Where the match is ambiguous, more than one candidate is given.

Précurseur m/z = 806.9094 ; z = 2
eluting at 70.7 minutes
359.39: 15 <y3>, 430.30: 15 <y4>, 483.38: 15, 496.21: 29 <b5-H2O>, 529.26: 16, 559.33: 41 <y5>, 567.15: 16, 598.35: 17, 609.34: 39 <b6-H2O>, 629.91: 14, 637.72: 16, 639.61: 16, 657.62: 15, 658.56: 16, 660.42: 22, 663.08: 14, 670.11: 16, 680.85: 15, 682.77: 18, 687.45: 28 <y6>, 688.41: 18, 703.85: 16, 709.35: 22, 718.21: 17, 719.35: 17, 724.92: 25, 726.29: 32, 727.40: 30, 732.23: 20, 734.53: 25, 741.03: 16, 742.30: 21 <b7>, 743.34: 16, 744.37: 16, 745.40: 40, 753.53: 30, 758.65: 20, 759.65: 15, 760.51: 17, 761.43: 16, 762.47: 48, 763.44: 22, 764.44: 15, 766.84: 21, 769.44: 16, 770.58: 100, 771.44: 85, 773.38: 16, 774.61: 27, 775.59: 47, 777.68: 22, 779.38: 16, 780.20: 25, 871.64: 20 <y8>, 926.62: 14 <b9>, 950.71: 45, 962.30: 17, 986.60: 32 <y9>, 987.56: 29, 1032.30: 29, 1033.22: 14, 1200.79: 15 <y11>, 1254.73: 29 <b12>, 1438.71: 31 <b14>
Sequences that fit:
#1 (pyro)-QSDVTLDALQEALAR [0.99]
Elemental formula: C68H113N19O26
Error: -3.8 ppm
Intensity explained: 21%
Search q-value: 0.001
Protein match: CHAD domain-containing protein (PP_2307, Q88KI3)
Species: Pseudomonas putida
Precursor neutral mass: 1611.804 Da
Order not shown by the fragments: Q1-V4, T5-L6, A8-L9, L13-A14

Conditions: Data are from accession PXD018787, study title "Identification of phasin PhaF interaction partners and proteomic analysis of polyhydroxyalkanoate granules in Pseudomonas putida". Species of origin: Pseudomonas putida KT2440. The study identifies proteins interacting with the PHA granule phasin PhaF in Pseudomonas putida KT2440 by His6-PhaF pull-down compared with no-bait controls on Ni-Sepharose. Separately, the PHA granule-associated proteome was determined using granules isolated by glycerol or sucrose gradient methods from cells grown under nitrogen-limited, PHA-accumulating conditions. Conditions of this sample: strain: KT2440; material: PHA granules; medium: M63 nitrogen-limited minimal medium with 15 mM sodium octanoate; time: 24 hours; extract: sucrose gradient granule isolation. Digestion: trypsin. Instrument and fragmentation method: LTQ Orbitrap Velos, CID. Expect fragment mass errors of up to 0.5 m/z.